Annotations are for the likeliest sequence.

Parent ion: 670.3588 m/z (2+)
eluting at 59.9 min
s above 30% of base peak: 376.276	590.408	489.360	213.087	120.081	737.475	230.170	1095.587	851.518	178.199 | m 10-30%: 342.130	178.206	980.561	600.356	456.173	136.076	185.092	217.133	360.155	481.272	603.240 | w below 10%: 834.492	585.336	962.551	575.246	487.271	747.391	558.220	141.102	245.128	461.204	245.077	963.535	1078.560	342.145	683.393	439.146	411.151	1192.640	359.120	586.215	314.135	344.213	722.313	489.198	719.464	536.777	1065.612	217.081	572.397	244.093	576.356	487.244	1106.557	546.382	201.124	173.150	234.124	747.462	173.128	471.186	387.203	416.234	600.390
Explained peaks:
376.28,y1 +K(tmt)
489.36,y2 +L
590.41,y3 +T
737.48,y4 +F
851.52,y5 +N
980.56,y6 +E
1095.59,y7 +D
1192.64,y8 +P
245.13,b2 +FP
360.16,b3 +D
489.20,b4 +E
603.24,b5 +N
572.40,y3-18
719.46,y4-18
834.49,y5-17
962.55,y6-18
963.54,y6-17
1078.56,y7-17
342.15,b3-18
471.19,b4-18
586.22,b5-17
217.13,a2
461.20,a4
575.25,a5
185.09,internal-PD-28
213.09,internal-PD
217.08,internal-DE-28
244.09,internal-EN
245.08,internal-DE
342.13,internal-PDE
359.12,internal-DEN
456.17,internal-PDEN
120.08,imm. F
230.17,whole tag
Candidate peptides:
1. FPDENFTLK(tmt) (prob. 0.99)
Modified residues: a TMT 6/10/11-plex tag on K9
Calculated mass: 1338.7023 Da
Share of listed intensity explained: 76%
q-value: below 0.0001
Protein match: Peptidyl-prolyl cis-trans isomerase F, mitochondrial (Ppif, Q99KR7)
Position in protein: 124-132
Organism: Mus musculus
Stretches of unproven order: none

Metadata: Sample species: Mus musculus. Conditions of this sample: run type: fraction series; material: liver; genotype: Hlcs floxed; time: 24 h fasted; tmt mix: eGFP-injected control and iCre-injected Hlcs liver knockout; fraction: 14. Peptides were produced with trypsin as the protease. Mass spectrometer Orbitrap Fusion Lumos, fragmentation HCD.